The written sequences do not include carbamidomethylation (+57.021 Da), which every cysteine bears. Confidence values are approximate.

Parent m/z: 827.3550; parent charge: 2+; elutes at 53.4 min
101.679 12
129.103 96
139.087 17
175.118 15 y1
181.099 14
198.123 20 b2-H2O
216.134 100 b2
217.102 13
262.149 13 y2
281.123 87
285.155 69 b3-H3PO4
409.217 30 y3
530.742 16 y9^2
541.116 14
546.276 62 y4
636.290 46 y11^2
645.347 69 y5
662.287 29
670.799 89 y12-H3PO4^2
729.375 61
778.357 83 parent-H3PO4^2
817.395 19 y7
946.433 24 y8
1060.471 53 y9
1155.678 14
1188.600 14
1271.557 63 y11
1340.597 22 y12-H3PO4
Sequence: SKS[Phospho]PNNEGDVHFSR
Certainty: very strong
Modifications: phosphorylation on S3; Theoretical neutral mass: 1652.6944 Da; Precursor error: +0.6 ppm; Explained intensity: 68%; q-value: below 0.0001; Protein match: Zinc finger and BTB domain-containing protein 38 (ZBTB38, Q8NAP3); Taxon: Homo sapiens; Order not shown by the fragments: S1-K2, P4-N5, G8-D9

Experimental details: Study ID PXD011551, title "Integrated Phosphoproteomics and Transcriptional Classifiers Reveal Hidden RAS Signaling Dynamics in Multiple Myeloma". The biological material was derived from Homo sapiens. Recorded for this sample: health: multiple myeloma; strain: AMO-1; extract: phosphopeptide enrichment (Fe3+-IMAC). Proteins were digested with trypsin. The mass spectrometer used was Q Exactive Plus, with HCD as the fragmentation method.